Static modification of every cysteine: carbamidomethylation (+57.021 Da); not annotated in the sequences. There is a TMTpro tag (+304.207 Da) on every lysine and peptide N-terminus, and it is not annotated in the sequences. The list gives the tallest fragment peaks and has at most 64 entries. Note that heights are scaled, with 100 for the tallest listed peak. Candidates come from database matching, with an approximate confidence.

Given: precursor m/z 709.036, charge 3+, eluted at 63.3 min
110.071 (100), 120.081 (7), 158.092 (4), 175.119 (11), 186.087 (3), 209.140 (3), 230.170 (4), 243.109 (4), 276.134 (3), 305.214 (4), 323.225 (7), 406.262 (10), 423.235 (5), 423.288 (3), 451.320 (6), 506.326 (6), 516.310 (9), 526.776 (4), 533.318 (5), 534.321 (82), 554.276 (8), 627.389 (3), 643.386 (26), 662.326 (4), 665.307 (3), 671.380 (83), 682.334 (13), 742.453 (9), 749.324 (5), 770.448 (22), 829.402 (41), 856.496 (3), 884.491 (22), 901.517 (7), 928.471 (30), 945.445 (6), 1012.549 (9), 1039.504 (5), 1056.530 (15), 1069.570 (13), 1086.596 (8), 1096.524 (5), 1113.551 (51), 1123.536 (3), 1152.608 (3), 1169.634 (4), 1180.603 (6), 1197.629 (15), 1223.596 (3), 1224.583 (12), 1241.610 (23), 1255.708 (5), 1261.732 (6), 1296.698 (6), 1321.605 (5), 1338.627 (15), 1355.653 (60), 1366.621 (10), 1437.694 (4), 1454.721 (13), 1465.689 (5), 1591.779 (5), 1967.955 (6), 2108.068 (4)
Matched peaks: 175.119 = y1 +R; 423.235 = y3 +TF; 554.276 = y4 +M; 682.334 = y5 +Q; 829.402 = y6 +F; 928.471 = y7 +V; 1056.530 = y8 +Q; 1113.551 = y9 +G; 1241.610 = y10 +Q; 1355.653 = y11 +N; 1454.721 = y12 +V; 1591.779 = y13 +H; 406.262 = b1 +T; 534.321 = b2 +Q; 671.380 = b3 +H; 770.448 = b4 +V; 884.491 = b5 +N; 1012.549 = b6 +Q; 1069.570 = b7 +G; 1197.629 = b8 +Q; 1296.698 = b9 +V; 158.092 = y1-NH3; 665.307 = y5-NH3; 1039.504 = y8-NH3; 1096.524 = y9-NH3; 1223.596 = y10-H2O; 1224.583 = y10-NH3; 1338.627 = y11-NH3; 1437.694 = y12-NH3; 516.310 = b2-H2O; 526.776 = b7-NH3++; 1180.603 = b8-NH3; 506.326 = a2; 643.386 = a3; 742.453 = a4; 856.496 = a5; 1169.634 = a8; 186.087 = int QG; 243.109 = int NQ; 276.134 = int FQ; 110.071 = Imm-H; 120.081 = Imm-F; 305.214 = cleaved tag
Peptide: TQHVNQGQVFQMTFR (almost certain)
Modifications: only the fixed ones
Molecular formula: C87[13C]7H146N26[15N]2O26S
Theoretical neutral mass: 2124.0859 Da
Explained intensity: 88%
Bond coverage: 13 of 14
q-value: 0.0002
Order not shown by the fragments: T13-F14

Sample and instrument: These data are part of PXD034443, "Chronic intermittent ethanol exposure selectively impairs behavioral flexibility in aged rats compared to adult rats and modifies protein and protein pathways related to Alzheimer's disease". The sample analysed here came from Rattus norvegicus. Proteins were digested with trypsin. Instrument of acquisition: Q Exactive HF.